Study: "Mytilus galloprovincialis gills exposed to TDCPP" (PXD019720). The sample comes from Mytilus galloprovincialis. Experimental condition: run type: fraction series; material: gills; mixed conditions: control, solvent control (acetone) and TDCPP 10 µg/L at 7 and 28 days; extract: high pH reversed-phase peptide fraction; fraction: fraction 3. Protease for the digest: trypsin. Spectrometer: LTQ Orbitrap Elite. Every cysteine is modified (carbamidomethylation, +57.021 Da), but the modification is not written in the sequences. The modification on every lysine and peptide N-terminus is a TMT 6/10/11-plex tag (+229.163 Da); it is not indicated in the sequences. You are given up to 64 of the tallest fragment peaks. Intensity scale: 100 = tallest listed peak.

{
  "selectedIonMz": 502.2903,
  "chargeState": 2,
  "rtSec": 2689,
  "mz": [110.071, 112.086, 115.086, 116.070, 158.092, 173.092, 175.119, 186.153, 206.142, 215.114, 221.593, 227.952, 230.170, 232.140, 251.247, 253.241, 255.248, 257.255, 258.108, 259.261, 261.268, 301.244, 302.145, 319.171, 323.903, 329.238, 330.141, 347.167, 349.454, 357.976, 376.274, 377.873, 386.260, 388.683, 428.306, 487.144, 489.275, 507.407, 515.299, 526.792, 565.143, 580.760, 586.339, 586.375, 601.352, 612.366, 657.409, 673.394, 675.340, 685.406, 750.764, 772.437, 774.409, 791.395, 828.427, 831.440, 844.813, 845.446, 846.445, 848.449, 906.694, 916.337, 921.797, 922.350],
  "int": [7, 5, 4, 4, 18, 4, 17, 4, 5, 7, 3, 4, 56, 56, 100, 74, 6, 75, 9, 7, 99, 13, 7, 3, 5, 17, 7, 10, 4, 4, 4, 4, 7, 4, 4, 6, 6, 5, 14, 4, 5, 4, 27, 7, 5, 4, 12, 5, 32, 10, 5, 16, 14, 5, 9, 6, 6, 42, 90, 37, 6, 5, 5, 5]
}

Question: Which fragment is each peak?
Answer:
  175.119 y(1)
  232.140 y(2)
  319.171 y(3)
  489.275 y(5)
  675.340 y(7)
  329.238 b(1)
  386.260 b(2)
  515.299 b(3)
  586.339 b(4)
  685.406 b(5)
  772.437 b(6)
  158.092 y(1)-NH3
  215.114 y(2)-NH3
  302.145 y(3)-NH3
  301.244 a(1)
  657.409 a(5)
  258.108 int GEA
  112.086 Imm-R-NH3
  230.170 tag ion

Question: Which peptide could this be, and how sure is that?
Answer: VGEAVSGR 99%

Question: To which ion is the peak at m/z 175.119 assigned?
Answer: The ion at m/z 175.119 is y(1), corresponding to the last residue (R), charge 1+.

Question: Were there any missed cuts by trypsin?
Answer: None.